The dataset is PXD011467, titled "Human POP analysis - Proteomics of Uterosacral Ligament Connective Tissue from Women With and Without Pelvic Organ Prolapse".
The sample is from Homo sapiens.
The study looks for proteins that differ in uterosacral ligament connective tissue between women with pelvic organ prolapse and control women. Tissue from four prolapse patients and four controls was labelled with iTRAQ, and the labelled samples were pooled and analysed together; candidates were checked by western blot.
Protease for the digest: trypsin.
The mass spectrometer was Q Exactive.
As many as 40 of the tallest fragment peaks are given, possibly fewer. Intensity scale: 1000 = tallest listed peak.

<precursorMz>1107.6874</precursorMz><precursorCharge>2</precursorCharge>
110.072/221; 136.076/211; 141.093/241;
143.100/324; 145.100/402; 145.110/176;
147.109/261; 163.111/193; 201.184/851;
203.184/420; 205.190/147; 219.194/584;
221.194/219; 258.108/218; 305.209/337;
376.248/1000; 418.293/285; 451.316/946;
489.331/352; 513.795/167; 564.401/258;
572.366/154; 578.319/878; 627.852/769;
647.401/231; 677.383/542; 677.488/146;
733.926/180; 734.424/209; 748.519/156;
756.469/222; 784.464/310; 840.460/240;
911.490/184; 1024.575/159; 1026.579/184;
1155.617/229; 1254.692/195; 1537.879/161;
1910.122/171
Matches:
1) [iTRAQ8plex]-ALTGHLEEVVLALLK[iTRAQ8plex], 99%
Chemical formula: C88[13C]14H176N24[15N]2O27
Precursor mass error: -0.3 ppm
Explained intensity: 58%
Protein match: Annexin A1 (ANXA1, P04083)
Location: 99-113
Measured neutral mass: 2213.360 Da
Peak identities:
110.072/221 (H immonium); 136.076/211 (?); 141.093/241 (?);
143.100/324 (?); 145.100/402 (?); 145.110/176 (?);
147.109/261 (?); 163.111/193 (?); 201.184/851 (?);
203.184/420 (?); 205.190/147 (?); 219.194/584 (?);
221.194/219 (?); 258.108/218 (?); 305.209/337 (tag ion);
376.248/1000 (b1); 418.293/285 (?); 451.316/946 (y1);
489.331/352 (b2); 513.795/167 (b7++); 564.401/258 (y2);
572.366/154 (b3-H2O); 578.319/878 (b8++); 627.852/769 (b9++);
647.401/231 (b4); 677.383/542 (b10++); 677.488/146 (y3);
733.926/180 (b11++); 734.424/209 (b11++ 13C); 748.519/156 (y4);
756.469/222 (?); 784.464/310 (b5); 840.460/240 (?);
911.490/184 (?); 1024.575/159 (?); 1026.579/184 (b7);
1155.617/229 (b8); 1254.692/195 (b9); 1537.879/161 (b12);
1910.122/171 (?)